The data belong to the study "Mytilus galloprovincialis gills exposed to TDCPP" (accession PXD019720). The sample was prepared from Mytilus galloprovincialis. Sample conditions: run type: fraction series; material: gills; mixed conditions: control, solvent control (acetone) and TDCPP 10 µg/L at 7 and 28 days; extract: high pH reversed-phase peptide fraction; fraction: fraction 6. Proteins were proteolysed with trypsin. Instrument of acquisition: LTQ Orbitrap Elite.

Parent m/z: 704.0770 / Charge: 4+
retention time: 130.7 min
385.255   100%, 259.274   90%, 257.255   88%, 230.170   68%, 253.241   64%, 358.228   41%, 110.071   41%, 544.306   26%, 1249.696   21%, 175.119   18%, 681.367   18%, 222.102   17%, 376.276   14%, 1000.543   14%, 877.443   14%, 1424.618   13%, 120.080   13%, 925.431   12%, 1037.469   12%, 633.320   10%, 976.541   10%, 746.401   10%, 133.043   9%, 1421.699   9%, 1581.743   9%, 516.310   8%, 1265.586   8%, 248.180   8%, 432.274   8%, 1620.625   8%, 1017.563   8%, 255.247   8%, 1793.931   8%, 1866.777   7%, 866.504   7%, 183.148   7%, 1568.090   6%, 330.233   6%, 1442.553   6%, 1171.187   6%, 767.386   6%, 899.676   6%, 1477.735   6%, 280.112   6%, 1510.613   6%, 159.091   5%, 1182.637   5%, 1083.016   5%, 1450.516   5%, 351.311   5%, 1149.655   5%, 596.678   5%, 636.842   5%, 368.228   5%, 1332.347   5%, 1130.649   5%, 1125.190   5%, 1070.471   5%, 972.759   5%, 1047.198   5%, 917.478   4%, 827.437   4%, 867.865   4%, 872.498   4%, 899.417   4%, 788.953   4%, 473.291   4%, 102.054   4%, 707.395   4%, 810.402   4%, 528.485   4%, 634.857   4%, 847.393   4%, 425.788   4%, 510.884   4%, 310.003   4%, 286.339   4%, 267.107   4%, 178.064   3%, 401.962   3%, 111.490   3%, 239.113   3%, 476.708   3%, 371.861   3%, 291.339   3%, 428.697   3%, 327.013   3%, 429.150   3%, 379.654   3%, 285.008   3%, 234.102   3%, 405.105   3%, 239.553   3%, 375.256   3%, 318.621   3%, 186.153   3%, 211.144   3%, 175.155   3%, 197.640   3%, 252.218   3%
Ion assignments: 102.05 (imm. E), 110.07 (imm. H), 120.08 (imm. F), 133.04 (imm. C(cam)), 159.09 (imm. W), 175.12 (y1), 230.17 (intact tag), 330.23 (a1), 358.23 (b1), 368.23 (y3-NH3), 385.26 (y3), 405.11 (int(EDC(+57.02))), 516.31 (a2), 544.31 (b2), 633.32 (int(C(+57.02)K(+229.16)D)), 681.37 (b3), 746.40 (int(IC(+57.02)K(+229.16)D)), 810.40 (b4), 925.43 (b5), 1000.54 (y6-NH3), 1017.56 (y6), 1130.65 (y7), 1421.70 (y9), 1581.74 (y10)
ID: (+229.16)-QWHEDC(+57.02)FC(+57.02)C(+57.02)MIC(+57.02)K(+229.16)DPIR (almost certain)
Modified residues: a TMT 6/10/11-plex tag on the N-terminus, carbamidomethylation on C6, carbamidomethylation on C8, carbamidomethylation on C9, carbamidomethylation on C12 and a TMT 6/10/11-plex tag on K13 | Theoretical neutral mass: 2812.2782 Da | Backbone bonds with an ion: 11 of 16 | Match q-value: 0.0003 | Protein match: Uncharacterized protein (MGAL_10B031643, A0A8B6FV73) | Protein's organism: Mytilus galloprovincialis | Precursor neutral mass: 2812.279 Da | Stretches of unproven order: C6-F7, C9-M10, C12-D14, P15-I16